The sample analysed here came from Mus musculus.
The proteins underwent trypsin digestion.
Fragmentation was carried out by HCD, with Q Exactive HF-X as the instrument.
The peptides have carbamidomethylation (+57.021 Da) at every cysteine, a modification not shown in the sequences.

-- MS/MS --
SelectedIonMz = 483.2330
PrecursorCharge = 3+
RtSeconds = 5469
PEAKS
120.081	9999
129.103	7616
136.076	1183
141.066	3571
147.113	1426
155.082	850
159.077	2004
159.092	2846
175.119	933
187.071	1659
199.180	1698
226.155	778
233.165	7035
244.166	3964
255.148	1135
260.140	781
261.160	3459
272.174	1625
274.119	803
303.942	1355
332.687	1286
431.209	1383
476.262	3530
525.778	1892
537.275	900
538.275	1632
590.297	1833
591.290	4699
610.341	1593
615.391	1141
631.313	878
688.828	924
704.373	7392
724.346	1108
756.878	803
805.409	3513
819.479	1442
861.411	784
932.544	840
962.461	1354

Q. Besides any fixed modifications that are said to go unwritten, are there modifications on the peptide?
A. No, nothing to report.

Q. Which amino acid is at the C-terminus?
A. Residue: lysine (K).

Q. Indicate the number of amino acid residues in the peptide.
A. The peptide is 11 residues long.

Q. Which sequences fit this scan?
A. ADWLTHYWMPK 99%

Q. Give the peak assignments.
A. 147.113 y1, 244.166 y2, 861.411 y6, 431.209 y6^2, 962.461 y7, 538.275 y8^2, 631.313 y9^2, 688.828 y10^2, 187.071 b2, 724.346 b6, 129.103 y1-H2O, 226.155 y2-H2O, 159.077 a2, 136.076 Imm-Y, 159.092 Imm-W

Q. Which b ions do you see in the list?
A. b2 and b6.

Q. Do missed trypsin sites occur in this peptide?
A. No missed cleavages.

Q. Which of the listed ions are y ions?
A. y1, y2, y6, y7, y8, y9 and y10.